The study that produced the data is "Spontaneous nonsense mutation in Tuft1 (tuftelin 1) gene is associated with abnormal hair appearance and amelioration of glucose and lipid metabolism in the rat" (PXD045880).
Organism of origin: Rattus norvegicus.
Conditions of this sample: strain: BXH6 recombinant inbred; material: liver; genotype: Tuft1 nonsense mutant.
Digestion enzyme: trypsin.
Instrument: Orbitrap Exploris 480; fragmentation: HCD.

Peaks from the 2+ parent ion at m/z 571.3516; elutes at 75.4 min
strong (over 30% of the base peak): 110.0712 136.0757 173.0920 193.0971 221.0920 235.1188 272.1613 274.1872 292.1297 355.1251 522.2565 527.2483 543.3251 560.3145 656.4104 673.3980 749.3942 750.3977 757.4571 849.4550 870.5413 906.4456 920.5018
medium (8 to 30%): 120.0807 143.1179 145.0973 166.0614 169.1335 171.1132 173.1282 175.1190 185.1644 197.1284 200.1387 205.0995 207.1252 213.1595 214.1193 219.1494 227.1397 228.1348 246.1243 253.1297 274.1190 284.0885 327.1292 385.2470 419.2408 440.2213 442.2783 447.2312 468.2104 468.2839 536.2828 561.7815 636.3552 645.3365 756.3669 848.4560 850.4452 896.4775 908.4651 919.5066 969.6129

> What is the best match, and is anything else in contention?
TAVLTITGIPR, 0.99

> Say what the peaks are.
y1 (175.1190), y4 (442.2783), y5 (543.3251), y6 (656.4104), y9 (969.6129), b2 (173.0920), b3 (272.1613), b4 (385.2470), b8 (757.4571), b9 (870.5413), b5-H2O (468.2839), a2 (145.0973)
Likely interfering peptide: GYAVNVFDVR, charge 2, m/z 570.30; its peaks: b2 (221.0920), y2 (274.1872), b3 (292.1297), y4 (536.2828), y6 (749.3942), y8 (919.5066)